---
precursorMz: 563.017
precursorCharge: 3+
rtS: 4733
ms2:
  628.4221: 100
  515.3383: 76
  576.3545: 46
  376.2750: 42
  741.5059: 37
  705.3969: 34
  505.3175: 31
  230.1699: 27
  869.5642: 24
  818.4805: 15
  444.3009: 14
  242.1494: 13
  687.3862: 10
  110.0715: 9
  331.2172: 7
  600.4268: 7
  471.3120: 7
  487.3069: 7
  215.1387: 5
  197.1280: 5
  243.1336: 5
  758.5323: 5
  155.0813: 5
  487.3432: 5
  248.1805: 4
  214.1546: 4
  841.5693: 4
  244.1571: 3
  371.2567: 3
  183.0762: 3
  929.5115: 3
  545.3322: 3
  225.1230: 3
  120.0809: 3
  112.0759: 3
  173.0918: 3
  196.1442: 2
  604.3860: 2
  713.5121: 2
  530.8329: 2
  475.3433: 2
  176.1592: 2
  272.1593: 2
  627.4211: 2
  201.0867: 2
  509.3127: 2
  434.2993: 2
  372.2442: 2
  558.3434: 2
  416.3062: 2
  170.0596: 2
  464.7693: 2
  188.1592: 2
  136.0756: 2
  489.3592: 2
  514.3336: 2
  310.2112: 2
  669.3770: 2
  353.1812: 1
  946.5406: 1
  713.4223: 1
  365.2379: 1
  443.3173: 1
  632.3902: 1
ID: (+229.16)-TLAILQIEAEK(+229.16)
Chance of being right: 99%
Close rivals: nothing close
Modifications: a TMT 6/10/11-plex tag on the N-terminus and a TMT 6/10/11-plex tag on K11
Elemental formula: C71[13C]8H137N15[15N]2O22
Calculated mass: 1686.0333 Da
Intensity explained: 86%
Backbone bonds with an ion: 10 of 10
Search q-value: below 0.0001
Neutral mass: 1686.029 Da
What each peak is:
628.4221  b4
515.3383  b3
576.3545  y3
376.2750  y1
741.5059  b5
705.3969  y4
505.3175  y2
230.1699  intact tag
869.5642  b6
818.4805  y5
444.3009  b2
242.1494  LQ internal
687.3862  y4-H2O
331.2172  b1
600.4268  a4
487.3069  y2-H2O
215.1387  IE-CO internal
243.1336  IE internal
487.3432  a3
214.1546  LQ-CO internal
841.5693  a6
244.1571  y2-H2O++
183.0762  EA-H2O internal
929.5115  y6-NH3
225.1230  IE-H2O internal
173.0918  EA-CO internal
713.5121  a5
201.0867  EA internal
558.3434  y3-H2O
416.3062  a2
464.7693  y6-H2O++
946.5406  y6

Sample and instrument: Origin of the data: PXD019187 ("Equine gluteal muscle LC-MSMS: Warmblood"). Sampled organism(s): Equus caballus. Snap-frozen gluteal muscle in RIPA buffer; FASP trypsin digest; C18 desalting; TMT10 labelling, pooled; OFFGEL fractionation into 12 fractions; EASY-nLC 1200 C18 nano-LC; Q Exactive HF-X, top 20 HCD. Recorded for this sample: strain: Warmblood; material: gluteus medius muscle; mixed groups: myofibrillar myopathy and control horses in one TMT10 set; extract: RIPA buffer protein extract, tryptic peptides. Enzymatic digestion was performed using trypsin.